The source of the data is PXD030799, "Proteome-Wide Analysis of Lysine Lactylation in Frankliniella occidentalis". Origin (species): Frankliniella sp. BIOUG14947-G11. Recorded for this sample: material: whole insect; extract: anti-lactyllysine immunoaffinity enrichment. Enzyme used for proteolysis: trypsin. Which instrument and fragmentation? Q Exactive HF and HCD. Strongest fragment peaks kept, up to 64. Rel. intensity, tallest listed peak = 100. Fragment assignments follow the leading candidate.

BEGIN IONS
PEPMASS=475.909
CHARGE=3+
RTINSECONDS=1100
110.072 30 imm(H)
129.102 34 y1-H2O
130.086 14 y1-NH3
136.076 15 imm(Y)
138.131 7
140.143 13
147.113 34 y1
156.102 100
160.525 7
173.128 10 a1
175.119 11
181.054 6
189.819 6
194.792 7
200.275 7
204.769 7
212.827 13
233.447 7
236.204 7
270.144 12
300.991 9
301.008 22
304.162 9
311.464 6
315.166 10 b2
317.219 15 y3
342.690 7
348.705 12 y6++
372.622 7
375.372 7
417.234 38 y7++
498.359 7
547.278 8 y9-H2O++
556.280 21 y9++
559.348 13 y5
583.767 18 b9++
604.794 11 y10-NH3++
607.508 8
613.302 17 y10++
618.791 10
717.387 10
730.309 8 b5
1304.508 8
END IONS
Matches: {"K(lac)NYDHHLEGIK": "strong"}
Chemical formula: C63H96N18O20
Calculated monoisotopic mass: 1424.7048 Da
Explained intensity: 49%
Bonds covered: 8 of 10
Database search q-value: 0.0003
Residues the ladder does not order: Y3-D4, L7-E8